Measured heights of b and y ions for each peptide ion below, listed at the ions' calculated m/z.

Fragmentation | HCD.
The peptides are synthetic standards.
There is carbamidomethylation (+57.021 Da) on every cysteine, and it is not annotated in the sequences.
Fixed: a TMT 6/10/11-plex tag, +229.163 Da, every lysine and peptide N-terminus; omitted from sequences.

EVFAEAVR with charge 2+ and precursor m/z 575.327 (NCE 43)
'175.119' '100' [y1]
'274.187' '6' [y2]
'345.224' '42' [y3]
'359.213' '58' [b1]
'458.281' '39' [b2]
'474.267' '5' [y4]
'545.304' '8' [y5]
'605.350' '44' [b3]
'676.387' '43' [b4]
'692.373' '13' [y6]
'791.441' '20' [y7]
'805.429' '54' [b5]
'876.466' '20' [b6]

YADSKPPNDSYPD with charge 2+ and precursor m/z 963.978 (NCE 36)
'231.098' '34' [y2]
'393.234' '15' [b1]
'394.161' '4' [y3]
'464.271' '8' [b2]
'560.824' '11' [b6 2+]
'579.298' '49' [b3]
'666.372' '12' [b8 2+]
'723.885' '100' [b9 2+]
'767.401' '47' [b10 2+]
'807.316' '2' [y7]
'848.933' '23' [b11 2+]
'897.459' '2' [b12 2+]
'904.368' '29' [y8]
'1023.588' '24' [b5]
'1120.640' '1' [b6]
'1348.658' '3' [y10]
'1446.763' '2' [b9]

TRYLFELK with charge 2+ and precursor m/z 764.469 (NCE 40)
'331.218' '24' [b1]
'376.276' '100' [y1]
'487.319' '41' [b2]
'489.360' '62' [y2]
'520.292' '7' [b6 2+]
'599.363' '8' [y7 2+]
'618.402' '23' [y3]
'650.382' '12' [b3]
'763.466' '11' [b4]
'765.471' '39' [y4]
'878.555' '23' [y5]
'910.535' '13' [b5]
'1039.577' '74' [b6]
'1041.618' '32' [y6]
'1152.661' '18' [b7]

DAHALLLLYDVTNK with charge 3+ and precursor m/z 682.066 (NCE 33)
'277.150' '6' [b3 2+]
'312.669' '24' [b4 2+]
'369.211' '56' [b5 2+]
'376.276' '7' [y1]
'425.753' '100' [b6 2+]
'482.295' '48' [b7 2+]
'490.319' '13' [y2]
'538.837' '10' [b8 2+]
'553.293' '2' [b3]
'591.366' '23' [y3]
'620.369' '1' [b9 2+]
'624.330' '4' [b4]
'677.882' '11' [b10 2+]
'690.435' '8' [y4]
'737.414' '4' [b5]
'805.462' '11' [y5]
'850.498' '4' [b6]
'963.582' '2' [b7]
'968.525' '10' [y6]
'1076.667' '1' [b8]
'1081.609' '4' [y7]
'1194.693' '1' [y8]

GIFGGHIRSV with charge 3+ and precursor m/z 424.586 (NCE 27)
'118.086' '2' [y1]
'205.118' '4' [y2]
'287.192' '7' [b1]
'306.185' '75' [y5 2+]
'334.696' '29' [y6 2+]
'361.219' '30' [y3]
'363.206' '25' [y7 2+]
'399.727' '41' [b6 2+]
'400.276' '95' [b2]
'436.741' '14' [y8 2+]
'456.269' '4' [b7 2+]
'474.303' '100' [y4]
'534.319' '2' [b8 2+]
'547.344' '20' [b3]
'577.835' '2' [b9 2+]
'604.366' '21' [b4]
'611.362' '18' [y5]
'661.387' '70' [b5]
'668.384' '12' [y6]
'725.405' '27' [y7]
'798.446' '2' [b6]
'872.474' '4' [y8]

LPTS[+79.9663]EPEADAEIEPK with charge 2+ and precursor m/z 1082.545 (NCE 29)
'343.254' '89' [b1]
'376.276' '25' [y1]
'473.328' '100' [y2]
'541.355' '5' [b3]
'602.371' '21' [y3]
'664.351' '6' [y10 2+]
'715.455' '16' [y4]
'837.396' '10' [b5]
'844.498' '5' [y5]
'911.421' '9' [y14 2+]
'915.535' '26' [y6]
'1030.562' '9' [y7]
'1101.599' '10' [y8]
'1327.694' '27' [y10]
'1691.761' '9' [b13]
'1821.836' '5' [y14]

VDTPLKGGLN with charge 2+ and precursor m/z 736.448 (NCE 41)
'133.061' '4' [y1]
'329.239' '22' [b1]
'444.266' '100' [b2]
'545.313' '35' [b3]
'556.858' '12' [b6 2+]
'585.368' '6' [b7 2+]
'613.879' '14' [b8 2+]
'642.366' '3' [b4]
'670.421' '5' [b9 2+]
'717.446' '12' [y5]
'755.450' '20' [b5]
'830.530' '3' [y6]
'927.582' '22' [y7]
'1028.630' '11' [y8]
'1143.657' '7' [y9]

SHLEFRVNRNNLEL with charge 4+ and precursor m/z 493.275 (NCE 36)
'132.102' '27' [y1]
'227.634' '18' [b2 2+]
'284.176' '5' [b3 2+]
'317.202' '13' [b1]
'348.698' '5' [b4 2+]
'374.229' '11' [y3]
'454.261' '57' [b2]
'456.928' '4' [b9 3+]
'494.942' '7' [b10 3+]
'500.282' '4' [b6 2+]
'532.957' '100' [b11 3+]
'570.651' '34' [b12 3+]
'606.838' '3' [b8 2+]
'613.666' '71' [b13 3+]
'637.852' '17' [y10 2+]
'696.388' '18' [b4]
'702.373' '29' [y11 2+]
'758.915' '20' [y12 2+]

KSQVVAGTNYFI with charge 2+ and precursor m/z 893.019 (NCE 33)
'279.170' '7' [y2]
'536.350' '21' [b6 2+]
'564.861' '12' [b7 2+]
'587.428' '5' [b1]
'615.385' '24' [b8 2+]
'672.406' '100' [b9 2+]
'674.460' '1' [b2]
'753.938' '56' [b10 2+]
'802.519' '5' [b3]
'827.472' '15' [b11 2+]
'901.587' '9' [b4]
'1000.656' '12' [b5]
'1071.693' '8' [b6]
'1128.714' '3' [b7]
'1229.762' '3' [b8]
'1343.805' '5' [b9]
'1506.868' '1' [b10]